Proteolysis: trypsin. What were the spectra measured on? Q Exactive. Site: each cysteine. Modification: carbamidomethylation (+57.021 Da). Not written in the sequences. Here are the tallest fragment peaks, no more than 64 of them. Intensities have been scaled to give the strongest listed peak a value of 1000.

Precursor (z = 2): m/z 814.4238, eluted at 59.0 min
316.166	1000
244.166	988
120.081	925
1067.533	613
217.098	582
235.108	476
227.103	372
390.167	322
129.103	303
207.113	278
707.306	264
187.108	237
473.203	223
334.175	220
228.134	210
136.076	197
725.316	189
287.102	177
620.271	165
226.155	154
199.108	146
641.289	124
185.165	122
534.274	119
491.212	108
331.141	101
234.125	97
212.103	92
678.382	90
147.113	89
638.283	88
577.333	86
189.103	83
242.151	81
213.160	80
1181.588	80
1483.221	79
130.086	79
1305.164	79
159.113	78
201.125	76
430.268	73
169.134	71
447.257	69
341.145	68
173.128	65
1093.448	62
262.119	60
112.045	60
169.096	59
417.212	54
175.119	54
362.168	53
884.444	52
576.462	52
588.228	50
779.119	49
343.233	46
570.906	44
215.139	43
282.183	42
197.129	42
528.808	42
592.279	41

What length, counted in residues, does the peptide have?
Number of residues: 14.

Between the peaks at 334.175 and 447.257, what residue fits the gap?
The separation is 113.082, consistent with leucine or isoleucine (L/I) at residue mass 113.084.

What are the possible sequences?
FSVLNPEYTFSVPK
Confidence in the match: confident, 99%

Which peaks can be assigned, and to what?
- 147.113: y1+
- 244.166: y2+
- 343.233: y3+
- 430.268: y4+
- 577.333: y5+
- 678.382: y6+
- 1067.533: y9+
- 534.274: y9++
- 1181.588: y10+
- 235.108: b2+
- 334.175: b3+
- 447.257: b4+
- 129.103: y1-H2O+
- 130.086: y1-NH3+
- 226.155: y2-H2O+
- 217.098: b2-H2O+
- 316.166: b3-H2O+
- 207.113: a2+
- 159.113: int(SV-CO)
- 169.096: int(SV-H2O)
- 169.134: int(VP-CO)
- 185.165: int(VL-CO)
- 187.108: int(SV)
- 197.129: int(VP)
- 199.108: int(PE-CO)
- 212.103: int(NP)
- 213.160: int(VL)
- 227.103: int(PE)
- 228.134: int(LN)
- 341.145: int(NPE)
- 390.167: int(PEY)
- 491.212: int(PEYT)
- 638.283: int(PEYTF)
- 725.316: int(PEYTFS)
- 120.081: imm F
- 136.076: imm Y

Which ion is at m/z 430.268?
Identity of m/z 430.268: y4+ - the last 4 residues (SVPK), charge 1+.

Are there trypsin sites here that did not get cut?
No, none.

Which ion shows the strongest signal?
The peak at m/z 316.166 comes from b3-H2O+, that is, the first 3 residues (FSV), charge 1+ after loss of water.

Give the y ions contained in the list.
y1, y2, y3, y4, y5, y6, y9 and y10.